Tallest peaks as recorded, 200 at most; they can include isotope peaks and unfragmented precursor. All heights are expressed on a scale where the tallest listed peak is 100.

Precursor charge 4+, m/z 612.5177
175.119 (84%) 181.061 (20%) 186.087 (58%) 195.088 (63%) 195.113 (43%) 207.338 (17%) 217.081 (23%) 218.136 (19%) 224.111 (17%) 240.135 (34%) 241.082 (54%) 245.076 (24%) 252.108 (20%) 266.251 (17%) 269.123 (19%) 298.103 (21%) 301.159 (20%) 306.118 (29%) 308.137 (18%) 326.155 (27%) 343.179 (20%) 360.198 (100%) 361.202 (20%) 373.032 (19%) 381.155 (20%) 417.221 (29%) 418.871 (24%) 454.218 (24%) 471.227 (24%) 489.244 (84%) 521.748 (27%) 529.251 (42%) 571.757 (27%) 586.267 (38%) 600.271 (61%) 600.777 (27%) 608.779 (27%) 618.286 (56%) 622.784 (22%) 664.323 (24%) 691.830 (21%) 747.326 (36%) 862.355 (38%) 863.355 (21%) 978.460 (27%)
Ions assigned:
360.198: y3
175.119: y1
489.244: y4
195.088: b1
600.271: b9^2+
186.087: internal-GQ
618.286: y5
529.251: b12^3+
862.355: y7
747.326: y6
600.777: b9^2+ isotope
454.218: b7^2+
471.227: y4-18
664.323: b10^2+
245.076: internal-ED
217.081: internal-ED-28
863.355: y7 isotope
381.155: b3
252.108: b2
361.202: y3 isotope
343.179: y3-17
224.111: a2
Candidate: [+57.0215]-HGEWRPSYEKEEDEEEGQR, very low, 30% or HGEWRPSYEK[+57.0215]EEDEEEGQR, very low, 20% or H[+57.0215]GEWRPSYEKEEDEEEGQR, very low, 20% or HGE[+57.0215]WRPSYEKEEDEEEGQR, very low, 10%
Localization is not certain.

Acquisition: Proteins were subjected to digestion with trypsin. Dissociation method: HCD.